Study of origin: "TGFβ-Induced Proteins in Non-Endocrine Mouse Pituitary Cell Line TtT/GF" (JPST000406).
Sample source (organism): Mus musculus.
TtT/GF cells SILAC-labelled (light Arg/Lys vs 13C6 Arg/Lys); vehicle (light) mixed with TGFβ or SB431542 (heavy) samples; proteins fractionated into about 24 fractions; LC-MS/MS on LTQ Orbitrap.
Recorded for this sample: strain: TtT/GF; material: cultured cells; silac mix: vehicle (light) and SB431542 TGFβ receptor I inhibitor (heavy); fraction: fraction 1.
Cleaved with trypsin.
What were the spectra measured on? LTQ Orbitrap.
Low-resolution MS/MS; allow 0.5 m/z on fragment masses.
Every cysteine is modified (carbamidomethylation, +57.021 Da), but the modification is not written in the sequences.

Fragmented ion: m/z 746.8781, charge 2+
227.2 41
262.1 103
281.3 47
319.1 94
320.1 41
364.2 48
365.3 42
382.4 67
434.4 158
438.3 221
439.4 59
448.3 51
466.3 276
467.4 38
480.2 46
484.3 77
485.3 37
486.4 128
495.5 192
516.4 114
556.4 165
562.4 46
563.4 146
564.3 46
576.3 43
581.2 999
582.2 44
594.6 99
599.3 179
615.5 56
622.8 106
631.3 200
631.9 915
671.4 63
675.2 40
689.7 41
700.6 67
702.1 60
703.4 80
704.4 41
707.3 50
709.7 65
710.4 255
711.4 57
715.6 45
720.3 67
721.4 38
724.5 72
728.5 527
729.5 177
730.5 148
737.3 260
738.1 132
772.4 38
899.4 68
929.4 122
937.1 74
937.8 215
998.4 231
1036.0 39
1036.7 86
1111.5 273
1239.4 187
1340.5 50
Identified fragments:
382.4 y3 +QTK[+6.0201]
495.5 y4 +L
594.6 y5 +V
937.8 y8 +DDL
1036.7 y9 +V
631.9 y11^2 +PE
556.4 b5
671.4 b6 +D
899.4 b8 +DL
998.4 b9 +V
1111.5 b10 +L
1239.4 b11 +Q
1340.5 b12 +T
364.2 y3-H2O
576.3 y5-H2O
Rank 1: DDPEVDDLVLQTK[+6.0201]
Posterior probability: 0.99
PTMs: a heavy SILAC label on K13; Molecular formula: C57[13C]6H103N15O26; Theoretical neutral mass: 1491.7400 Da; Precursor error: +1.1 ppm; Cleavages seen: 9 of 12; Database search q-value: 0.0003; From protein: Tyrosine-protein kinase BAZ1B (Baz1b, Q9Z277); Residues: 1319-1331; Species: Mus musculus